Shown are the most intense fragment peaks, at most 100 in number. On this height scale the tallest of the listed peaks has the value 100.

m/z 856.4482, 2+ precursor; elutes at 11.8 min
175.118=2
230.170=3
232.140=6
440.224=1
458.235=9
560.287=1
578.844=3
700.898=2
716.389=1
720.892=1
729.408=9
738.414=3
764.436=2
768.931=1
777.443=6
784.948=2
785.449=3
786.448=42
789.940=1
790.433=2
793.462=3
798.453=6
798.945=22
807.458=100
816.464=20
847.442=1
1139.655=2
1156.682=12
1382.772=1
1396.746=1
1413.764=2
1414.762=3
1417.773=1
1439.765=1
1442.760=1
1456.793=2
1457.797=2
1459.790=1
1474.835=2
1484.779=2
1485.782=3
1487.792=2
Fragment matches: [(175.118, "y1"), (232.140, "y2"), (458.235, "y4"), (560.287, "b3"), (716.389, "b4"), (440.224, "y4-H2O"), (1156.682, "b6-H3PO4"), (578.844, "b6-H3PO4(2+)"), (1382.772, "b8-H3PO4"), (807.458, "precursor-H3PO4(2+)"), (847.442, "precursor-H2O(2+)"), (230.170, "cleaved tag")]
Leading candidate: (+229.16)-NSERK(+229.16)T(+79.97)PEGR
Confidence: 0.99
Explained intensity: 48%
Backbone bonds with an ion: 5 of 9
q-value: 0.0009
Measured neutral mass: 1710.882 Da
Order not shown by the fragments: N1-E3, K5-T6, P7-E8

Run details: The sample is from Mus musculus. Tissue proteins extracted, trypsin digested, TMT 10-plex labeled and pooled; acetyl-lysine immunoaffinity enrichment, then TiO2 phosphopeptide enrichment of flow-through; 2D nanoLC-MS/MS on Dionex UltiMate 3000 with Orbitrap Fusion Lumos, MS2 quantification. Conditions of this sample: strain: C57BL/6J; material: quadriceps muscle; extract: TiO2 phosphopeptide enrichment (acetyl-lysine flow-through); sex: female; mixed groups: young, aged, aged + Corylin, pooled reference. Proteins were proteolysed with trypsin. The peptides were measured on Orbitrap Fusion Lumos.